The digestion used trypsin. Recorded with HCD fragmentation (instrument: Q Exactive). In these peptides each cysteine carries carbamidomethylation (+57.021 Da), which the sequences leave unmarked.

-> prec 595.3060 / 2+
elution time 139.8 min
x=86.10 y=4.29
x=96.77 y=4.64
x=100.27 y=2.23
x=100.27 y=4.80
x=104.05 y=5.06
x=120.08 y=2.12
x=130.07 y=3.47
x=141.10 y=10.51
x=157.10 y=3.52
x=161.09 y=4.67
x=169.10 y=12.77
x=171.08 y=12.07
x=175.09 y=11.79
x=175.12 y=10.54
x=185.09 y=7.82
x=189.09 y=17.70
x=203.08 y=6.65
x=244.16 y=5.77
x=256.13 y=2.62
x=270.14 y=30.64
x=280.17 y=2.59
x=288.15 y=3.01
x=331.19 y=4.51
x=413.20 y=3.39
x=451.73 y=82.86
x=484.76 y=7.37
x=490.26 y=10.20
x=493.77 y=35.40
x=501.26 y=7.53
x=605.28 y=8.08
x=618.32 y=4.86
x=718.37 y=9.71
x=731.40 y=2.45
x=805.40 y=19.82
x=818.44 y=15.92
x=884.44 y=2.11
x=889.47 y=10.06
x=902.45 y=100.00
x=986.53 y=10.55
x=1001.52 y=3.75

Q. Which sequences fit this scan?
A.
- TSVPSIDSIDR [99%]

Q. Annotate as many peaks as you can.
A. 175.12 -> y1 +R, 490.26 -> y4 +SID, 605.28 -> y5 +D, 718.37 -> y6 +I, 805.40 -> y7 +S, 902.45 -> y8 +P, 451.73 -> y8^2, 1001.52 -> y9 +V, 501.26 -> y9^2, 189.09 -> b2 +TS, 288.15 -> b3 +V, 884.44 -> y8-H2O, 171.08 -> b2-H2O, 270.14 -> b3-H2O, 161.09 -> a2, 157.10 -> internal PS-CO, 185.09 -> internal PS, 413.20 -> internal PSID, 86.10 -> immonium L/I

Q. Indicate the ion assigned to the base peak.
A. m/z 902.45 is assigned as y8, that is, the last 8 residues (PSIDSIDR), charge 1+.